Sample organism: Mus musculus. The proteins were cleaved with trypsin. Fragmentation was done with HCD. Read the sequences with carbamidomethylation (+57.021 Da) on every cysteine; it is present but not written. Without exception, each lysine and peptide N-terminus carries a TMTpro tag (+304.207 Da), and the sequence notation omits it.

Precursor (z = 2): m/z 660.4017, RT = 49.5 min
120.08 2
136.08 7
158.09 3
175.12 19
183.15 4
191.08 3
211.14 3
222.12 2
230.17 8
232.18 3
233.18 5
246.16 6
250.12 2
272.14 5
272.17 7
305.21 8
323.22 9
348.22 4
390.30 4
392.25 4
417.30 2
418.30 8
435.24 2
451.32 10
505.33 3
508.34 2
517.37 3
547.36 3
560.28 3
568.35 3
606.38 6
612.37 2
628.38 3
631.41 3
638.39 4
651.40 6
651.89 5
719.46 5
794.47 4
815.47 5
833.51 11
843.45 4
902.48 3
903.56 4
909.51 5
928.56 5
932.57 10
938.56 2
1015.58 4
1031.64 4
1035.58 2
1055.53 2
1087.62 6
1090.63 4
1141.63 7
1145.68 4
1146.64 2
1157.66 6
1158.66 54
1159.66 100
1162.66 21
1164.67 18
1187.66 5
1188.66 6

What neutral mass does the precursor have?
It is 1318.789 Da, since (m/z − 1.00728) × 2 gives that value.

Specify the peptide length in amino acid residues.
The peptide has 9 residues.

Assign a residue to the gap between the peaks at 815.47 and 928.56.
It works out to 113.09, which fits leucine or isoleucine (L/I) (residue mass 113.08).

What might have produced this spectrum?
{"SLTLNVVNR": 0.99}

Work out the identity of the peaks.
y1-NH3 (158.09); y1 (175.12); y2-NH3 (272.14); whole tag (305.21); b1 (392.25); b2 (505.33); b3 (606.38); prec-H2O^2 (651.40); prec-NH3^2 (651.89); b4 (719.46); y7 (815.47); b5 (833.51); y8 (928.56); b6 (932.57); b7 (1031.64); b8 (1145.68)

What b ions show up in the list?
b1, b2, b3, b4, b5, b6, b7 and b8.

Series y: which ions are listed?
y1, y7 and y8.

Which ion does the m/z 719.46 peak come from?
m/z 719.46, ion b4, the first 4 residues (SLTL), charge 1+.

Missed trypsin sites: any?
No missed cleavages.